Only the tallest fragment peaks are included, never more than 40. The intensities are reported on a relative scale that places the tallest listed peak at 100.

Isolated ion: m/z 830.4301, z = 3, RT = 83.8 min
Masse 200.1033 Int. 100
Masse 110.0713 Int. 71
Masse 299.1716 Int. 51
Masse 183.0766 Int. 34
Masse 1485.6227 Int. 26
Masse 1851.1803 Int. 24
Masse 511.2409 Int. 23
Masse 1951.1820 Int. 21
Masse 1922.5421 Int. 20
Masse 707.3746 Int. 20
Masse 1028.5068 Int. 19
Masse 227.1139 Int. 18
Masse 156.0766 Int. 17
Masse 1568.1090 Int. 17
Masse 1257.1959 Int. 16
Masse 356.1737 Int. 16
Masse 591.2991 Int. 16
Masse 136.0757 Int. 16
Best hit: AQVVVMQHPSVITAGYTPVFHAH [0.90]
Theoretical neutral mass: 2488.2685 Da
Share of listed intensity explained: 66%
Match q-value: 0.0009
Neutral mass: 2488.268 Da
Residues whose order the peaks leave open: A1-Q2, V4-V19, F20-H21
Fragment ions:
Masse 200.1033 Int. 100 b2+
Masse 110.0713 Int. 71 immonium H
Masse 299.1716 Int. 51 b3+
Masse 183.0766 Int. 34 b2-NH3+
Masse 1485.6227 Int. 26 none
Masse 1851.1803 Int. 24 none
Masse 511.2409 Int. 23 y4+
Masse 1951.1820 Int. 21 none
Masse 1922.5421 Int. 20 none
Masse 707.3746 Int. 20 none
Masse 1028.5068 Int. 19 none
Masse 227.1139 Int. 18 y2+
Masse 156.0766 Int. 17 y1+
Masse 1568.1090 Int. 17 none
Masse 1257.1959 Int. 16 none
Masse 356.1737 Int. 16 internal FHA
Masse 591.2991 Int. 16 none
Masse 136.0757 Int. 16 immonium Y

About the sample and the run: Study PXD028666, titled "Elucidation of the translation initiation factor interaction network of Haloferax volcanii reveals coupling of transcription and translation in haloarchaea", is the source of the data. Sample origin: Haloferax volcanii. The sample: material: cytoplasmic extract, nickel affinity eluate; extract: His6-tag co-affinity isolation, tryptic digest. Digested with trypsin. The fragmentation method was HCD, and the measurements were made on LTQ Orbitrap Velos.